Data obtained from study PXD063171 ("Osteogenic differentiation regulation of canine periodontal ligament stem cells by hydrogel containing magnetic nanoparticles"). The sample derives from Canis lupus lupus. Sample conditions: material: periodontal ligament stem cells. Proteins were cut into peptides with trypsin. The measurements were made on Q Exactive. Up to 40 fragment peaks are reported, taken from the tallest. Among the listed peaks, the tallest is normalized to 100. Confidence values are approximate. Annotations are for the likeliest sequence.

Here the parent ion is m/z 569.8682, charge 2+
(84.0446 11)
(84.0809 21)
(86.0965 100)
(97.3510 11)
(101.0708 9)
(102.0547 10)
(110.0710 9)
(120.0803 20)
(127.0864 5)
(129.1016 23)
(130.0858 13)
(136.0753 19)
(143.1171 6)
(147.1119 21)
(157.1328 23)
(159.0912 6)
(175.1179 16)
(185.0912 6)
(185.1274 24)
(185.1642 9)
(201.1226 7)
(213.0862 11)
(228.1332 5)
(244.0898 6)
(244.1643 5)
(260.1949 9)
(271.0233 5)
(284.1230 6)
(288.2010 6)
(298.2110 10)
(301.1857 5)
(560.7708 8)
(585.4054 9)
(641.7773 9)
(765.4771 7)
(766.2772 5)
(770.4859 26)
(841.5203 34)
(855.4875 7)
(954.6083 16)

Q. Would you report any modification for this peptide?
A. No, none.

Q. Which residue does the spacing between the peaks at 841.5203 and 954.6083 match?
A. Observed 113.0880, residue mass 113.0841, matched to leucine or isoleucine (L/I).

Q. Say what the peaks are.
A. y1 = 175.1179; y2 = 288.2010; y5 = 585.4054; y7 = 770.4859; y8 = 841.5203; y9 = 954.6083; b2 = 185.1274; b3 = 298.2110; a2 = 157.1328; imm. Q-NH3 = 84.0446; imm. L/I = 86.0965; imm. Q = 101.0708

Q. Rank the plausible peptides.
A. ALLAGQALLLR
Probability: 99%

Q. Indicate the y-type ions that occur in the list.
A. y1, y2, y5, y7, y8 and y9.

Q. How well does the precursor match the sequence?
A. The m/z calculates to 569.8690, so the error is -1.3 ppm.